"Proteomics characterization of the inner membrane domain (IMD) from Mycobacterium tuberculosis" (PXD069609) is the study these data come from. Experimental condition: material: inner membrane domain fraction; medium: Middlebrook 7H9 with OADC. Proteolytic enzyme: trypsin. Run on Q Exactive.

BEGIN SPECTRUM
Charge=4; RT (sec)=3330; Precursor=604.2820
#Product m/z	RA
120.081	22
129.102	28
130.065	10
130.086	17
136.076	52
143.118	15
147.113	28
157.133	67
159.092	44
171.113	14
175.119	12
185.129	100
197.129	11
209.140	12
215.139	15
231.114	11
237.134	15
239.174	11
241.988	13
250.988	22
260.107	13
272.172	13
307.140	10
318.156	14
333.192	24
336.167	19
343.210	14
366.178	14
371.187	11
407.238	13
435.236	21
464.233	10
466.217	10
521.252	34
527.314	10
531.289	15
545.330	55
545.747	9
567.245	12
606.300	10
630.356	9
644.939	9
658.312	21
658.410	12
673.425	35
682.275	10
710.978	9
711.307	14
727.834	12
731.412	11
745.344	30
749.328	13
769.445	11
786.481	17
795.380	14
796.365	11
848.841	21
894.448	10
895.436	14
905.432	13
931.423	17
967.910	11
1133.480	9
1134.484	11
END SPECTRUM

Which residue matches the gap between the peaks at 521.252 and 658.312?
The spacing comes out at 137.060. That corresponds to histidine (H), residue mass 137.059.

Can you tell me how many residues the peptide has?
Residue count: 23.

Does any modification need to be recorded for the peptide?
None to report.

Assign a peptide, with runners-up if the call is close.
LAVPTHVGGGYGGDSDWSHGMWK
Probability correct: 99%
Other contenders: nothing close

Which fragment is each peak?
147.113	y1
333.192	y2
464.233	y3
521.252	y4
658.312	y5
745.344	y6
931.423	y7
466.217	y7 2+
1133.480	y9
567.245	y9 2+
848.841	y16 2+
644.939	y18 3+
710.978	y20 3+
185.129	b2
129.102	y1-H2O
130.086	y1-NH3
157.133	a2
143.118	int(AV-CO)
171.113	int(AV)
197.129	int(VP)
209.140	int(HV-CO)
237.134	int(HV)
318.156	int(PTH-H2O)
336.167	int(PTH)
435.236	int(VPTH)
136.076	immonium Y
159.092	immonium W
711.307	y20 3+ isotope
1134.484	y9 isotope

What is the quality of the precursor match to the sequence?
Theoretical m/z 604.2800; mass error +3.3 ppm.

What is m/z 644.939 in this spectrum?
That's y18 3+ at m/z 644.939, in other words the last 18 residues (HVGGGYGGDSDWSHGMWK), charge 3+.